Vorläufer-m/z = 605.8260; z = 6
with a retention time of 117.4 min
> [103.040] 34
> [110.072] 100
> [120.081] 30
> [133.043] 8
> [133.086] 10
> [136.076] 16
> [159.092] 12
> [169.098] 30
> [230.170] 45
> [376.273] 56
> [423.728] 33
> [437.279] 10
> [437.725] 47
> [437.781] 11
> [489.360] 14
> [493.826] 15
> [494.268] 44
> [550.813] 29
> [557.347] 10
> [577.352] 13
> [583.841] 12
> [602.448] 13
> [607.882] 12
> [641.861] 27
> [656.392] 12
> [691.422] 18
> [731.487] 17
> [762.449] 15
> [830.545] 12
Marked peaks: imm H at 110.072; imm F at 120.081; imm C(cam) at 133.043; internal PA at 169.098; tag ion at 230.170; y1 at 376.273; b5^2+ at 437.725; b6^2+ at 494.268; b7^2+ at 550.813; b3 at 577.352; y9^2+ at 583.841; b9-18^2+ at 641.861; y4 at 691.422; y5 at 762.449
Proposed peptide: [+229.1629]-FLSHC[+57.0215]LLVTLAC[+57.0215]HHPAEFTPAVHASLDK[+229.1629] 0.90
Molecular formula: C159[13C]8H259N41[15N]2O43S2
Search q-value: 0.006
Precursor neutral mass: 3628.912 Da
Order taken from the database: F1-S3, H4-C5, V8-T19, P20-H23, S25-D27

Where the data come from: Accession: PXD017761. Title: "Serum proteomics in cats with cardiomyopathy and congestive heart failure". Species sampled: Felis catus. The proteins were cleaved with trypsin. Acquisition was done on Q Exactive.